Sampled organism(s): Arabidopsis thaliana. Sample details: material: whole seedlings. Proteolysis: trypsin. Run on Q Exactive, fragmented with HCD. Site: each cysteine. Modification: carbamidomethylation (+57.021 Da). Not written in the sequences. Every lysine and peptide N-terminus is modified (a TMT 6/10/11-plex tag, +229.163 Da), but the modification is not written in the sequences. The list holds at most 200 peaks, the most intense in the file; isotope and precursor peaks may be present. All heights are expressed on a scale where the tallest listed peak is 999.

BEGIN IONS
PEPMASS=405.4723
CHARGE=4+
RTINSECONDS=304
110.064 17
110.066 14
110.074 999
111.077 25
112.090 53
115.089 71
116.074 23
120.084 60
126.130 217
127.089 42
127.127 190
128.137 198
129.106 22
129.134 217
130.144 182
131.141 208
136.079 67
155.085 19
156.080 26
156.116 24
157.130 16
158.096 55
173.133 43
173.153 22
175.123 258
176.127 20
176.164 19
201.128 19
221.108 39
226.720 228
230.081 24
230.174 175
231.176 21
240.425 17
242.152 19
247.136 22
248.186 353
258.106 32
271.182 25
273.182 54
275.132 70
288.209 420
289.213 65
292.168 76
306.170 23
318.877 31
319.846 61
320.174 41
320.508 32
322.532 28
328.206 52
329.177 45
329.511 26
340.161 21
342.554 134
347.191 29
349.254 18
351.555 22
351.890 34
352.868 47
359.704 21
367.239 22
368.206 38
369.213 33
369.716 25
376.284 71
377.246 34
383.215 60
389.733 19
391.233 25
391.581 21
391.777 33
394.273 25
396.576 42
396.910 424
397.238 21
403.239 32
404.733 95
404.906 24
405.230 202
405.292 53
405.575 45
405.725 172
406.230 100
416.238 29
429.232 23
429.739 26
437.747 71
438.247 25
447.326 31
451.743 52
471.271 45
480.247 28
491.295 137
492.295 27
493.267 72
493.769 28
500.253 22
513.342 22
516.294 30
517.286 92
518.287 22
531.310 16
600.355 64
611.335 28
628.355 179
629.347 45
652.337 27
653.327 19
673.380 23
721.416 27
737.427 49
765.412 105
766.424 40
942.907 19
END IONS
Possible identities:
#1 FNHHHTVNDIR (99%)
Modified residues: only the fixed ones
Elemental formula: C68[13C]4H108N23[15N]O19
Share of listed intensity explained: 55%
Bond coverage: 9 of 10
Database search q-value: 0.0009
Observed mass: 1617.860 Da
Assignments:
mz,ion
110.074,immonium H
111.077,immonium H iso1
112.090,immonium R-NH3
120.084,immonium F
126.130,reporter ion
127.127,reporter ion
128.137,reporter ion
129.134,reporter ion
130.144,reporter ion
131.141,reporter ion
158.096,y1-NH3
173.133,int TV-CO
175.123,y1
176.127,y1 iso1
201.128,int TV
230.081,int ND
230.174,intact tag
231.176,intact tag iso1
247.136,int HH-CO
271.182,y2-NH3
275.132,int HH
288.209,y2
289.213,y2 iso1
306.170,b3-NH3²⁺
349.254,a1
368.206,b7³⁺
377.246,b1
383.215,b4²⁺
403.239,y3
451.743,b5²⁺
491.295,b2
492.295,b2 iso1
493.267,b6-H2O²⁺
493.769,b6-H2O²⁺ iso1
500.253,y4-NH3
517.286,y4
518.287,y4 iso1
600.355,a3
611.335,b3-NH3
628.355,b3
737.427,a4
765.412,b4
766.424,b4 iso1